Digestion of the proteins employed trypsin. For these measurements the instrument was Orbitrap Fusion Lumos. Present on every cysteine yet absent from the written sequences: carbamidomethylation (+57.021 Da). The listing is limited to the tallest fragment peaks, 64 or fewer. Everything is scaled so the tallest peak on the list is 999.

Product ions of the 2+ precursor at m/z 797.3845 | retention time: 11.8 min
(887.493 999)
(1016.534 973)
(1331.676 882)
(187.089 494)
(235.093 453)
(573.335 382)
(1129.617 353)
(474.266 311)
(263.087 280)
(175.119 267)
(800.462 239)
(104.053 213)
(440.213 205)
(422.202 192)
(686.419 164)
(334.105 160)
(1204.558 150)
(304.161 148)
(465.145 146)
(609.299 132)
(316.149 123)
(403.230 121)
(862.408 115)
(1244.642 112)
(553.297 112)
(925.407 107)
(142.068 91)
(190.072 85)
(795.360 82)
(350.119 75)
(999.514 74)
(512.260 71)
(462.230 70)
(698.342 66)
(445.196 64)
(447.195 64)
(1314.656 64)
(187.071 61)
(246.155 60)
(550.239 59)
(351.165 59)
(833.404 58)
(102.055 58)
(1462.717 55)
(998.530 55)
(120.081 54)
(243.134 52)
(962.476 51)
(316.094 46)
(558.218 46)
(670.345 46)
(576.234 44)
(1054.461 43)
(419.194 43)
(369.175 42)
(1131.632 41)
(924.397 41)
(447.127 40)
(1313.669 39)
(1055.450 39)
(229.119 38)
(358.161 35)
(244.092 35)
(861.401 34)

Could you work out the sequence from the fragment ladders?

Precursor m/z 797.3845, charge 2+, neutral mass 1592.754 Da.

For the y series, read from the C-terminus and start from water plus a proton (19.018):
y1 175.119: +156.101 = R
y2 304.161: +129.042 = E
y3 403.230: +99.069 = V
y4 474.266: +71.036 = A
y5 573.335: +99.069 = V
y6 686.419: +113.084 = L/I
y7 800.462: +114.043 = N
y8 887.493: +87.031 = S
y9 1016.534: +129.041 = E
y10 1129.617: +113.083 = L/I
y11 1244.642: +115.025 = D
y12 1331.676: +87.034 = S
y13 1462.717: +131.041 = M
Difference between MH+ and the last y ion: 131.04 = M

b fragments, read from the N-terminus, starting with one proton (1.007):
b2 263.087: +262.080 = possibly D + F, or D + M(+15.99), or M + M
b3 350.119: +87.032 = S
b4 465.145: +115.026 = D

Sequence matched: MMSDLESNIVAVER (theoretical mass 1592.754 Da). These steps cannot tell L from I.

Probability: 0.99
Annotation: 102.055 -> E immonium | 104.053 -> M immonium | 175.119 -> y1 | 229.119 -> internal-DL | 235.093 -> a2 | 243.134 -> internal-LE | 263.087 -> b2 | 304.161 -> y2 | 316.094 -> internal-MSD-H2O | 316.149 -> internal-SDL | 334.105 -> internal-MSD | 350.119 -> b3 | 358.161 -> internal-DLE | 403.230 -> y3 | 465.145 -> b4 | 474.266 -> y4 | 573.335 -> y5 | 686.419 -> y6 | 800.462 -> y7 | 887.493 -> y8 | 998.530 -> y9-H2O | 999.514 -> y9-NH3 | 1016.534 -> y9 | 1129.617 -> y10 | 1244.642 -> y11 | 1313.669 -> y12-H2O | 1314.656 -> y12-NH3 | 1331.676 -> y12 | 1462.717 -> y13